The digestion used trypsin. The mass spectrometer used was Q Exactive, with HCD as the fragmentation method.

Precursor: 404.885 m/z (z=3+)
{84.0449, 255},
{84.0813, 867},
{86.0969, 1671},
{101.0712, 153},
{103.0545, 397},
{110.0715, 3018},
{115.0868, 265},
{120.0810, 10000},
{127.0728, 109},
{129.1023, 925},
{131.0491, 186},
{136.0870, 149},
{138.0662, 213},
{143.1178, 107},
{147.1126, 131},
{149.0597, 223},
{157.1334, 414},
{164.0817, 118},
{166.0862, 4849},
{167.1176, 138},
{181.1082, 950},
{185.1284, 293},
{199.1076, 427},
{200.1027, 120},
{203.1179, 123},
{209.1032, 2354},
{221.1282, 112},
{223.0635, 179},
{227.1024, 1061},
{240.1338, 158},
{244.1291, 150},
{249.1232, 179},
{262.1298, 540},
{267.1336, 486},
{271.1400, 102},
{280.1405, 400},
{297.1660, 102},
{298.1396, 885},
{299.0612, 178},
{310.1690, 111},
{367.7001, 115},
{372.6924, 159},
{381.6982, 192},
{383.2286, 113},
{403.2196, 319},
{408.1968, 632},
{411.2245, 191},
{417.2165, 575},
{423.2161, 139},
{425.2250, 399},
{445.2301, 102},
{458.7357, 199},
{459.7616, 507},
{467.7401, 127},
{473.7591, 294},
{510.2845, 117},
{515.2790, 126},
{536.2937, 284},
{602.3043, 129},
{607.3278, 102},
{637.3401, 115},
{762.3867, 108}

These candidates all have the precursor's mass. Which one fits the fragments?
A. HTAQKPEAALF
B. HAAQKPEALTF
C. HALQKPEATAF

It is B, HAAQKPEALTF. Looking at matched b and y ions, we get 2 for A, 10 for B and 2 for C.

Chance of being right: 0.99
Ion assignments:
ion	m/z
y1+	166.0862
y2+	267.1336
b2+	209.1032
b3+	280.1405
b4+	408.1968
b5+	536.2937
b7+	762.3867
b7++	381.6982
b8++	417.2165
b9++	473.7591
y2-H2O+	249.1232
b3-H2O+	262.1298
b7-H2O++	372.6924
b10-H2O++	515.2790
a2+	181.1082
internal AL-CO	157.1334
internal AL	185.1284
internal PE-CO	199.1076
internal AQ	200.1027
internal PE	227.1024
internal AAQ	271.1400
internal PEA	298.1396
internal PEAL	411.2245
immonium E-H2O	84.0449
immonium K-NH3	84.0813
immonium L/I	86.0969
immonium Q	101.0712
immonium H	110.0715
immonium F	120.0810